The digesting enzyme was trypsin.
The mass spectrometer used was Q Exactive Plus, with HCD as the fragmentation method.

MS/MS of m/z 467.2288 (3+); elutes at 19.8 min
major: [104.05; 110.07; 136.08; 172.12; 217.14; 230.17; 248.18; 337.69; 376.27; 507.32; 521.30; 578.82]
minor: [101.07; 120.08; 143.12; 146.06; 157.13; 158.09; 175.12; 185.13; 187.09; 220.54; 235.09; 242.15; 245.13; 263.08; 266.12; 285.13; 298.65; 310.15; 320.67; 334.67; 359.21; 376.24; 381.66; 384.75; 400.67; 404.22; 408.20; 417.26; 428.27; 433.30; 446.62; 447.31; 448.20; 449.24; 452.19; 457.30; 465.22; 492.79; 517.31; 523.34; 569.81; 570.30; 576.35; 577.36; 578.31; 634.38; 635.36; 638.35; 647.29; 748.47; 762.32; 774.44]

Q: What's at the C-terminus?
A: Lysine, K.

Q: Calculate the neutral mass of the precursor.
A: By the relation M = (m/z − 1.00728) × 3, M is 1398.665 Da.

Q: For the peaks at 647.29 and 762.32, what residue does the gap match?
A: The spacing of 115.03 matches aspartate (D), whose residue mass is 115.03.

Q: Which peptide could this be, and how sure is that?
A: YFHQADMMK[TMT6plex] - 98%

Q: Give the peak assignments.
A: 376.27: y1; 507.32: y2; 638.35: y3; 448.20: b3; 647.29: b5; 762.32: b6; 381.66: b6++; 452.19: internal HQAD; 101.07: imm Q; 104.05: imm M; 110.07: imm H; 120.08: imm F; 136.08: imm Y; 230.17: tag ion

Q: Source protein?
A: Small ribosomal subunit protein uS4 (rpsD, A0A6P1ZCP6), residues 77 to 85.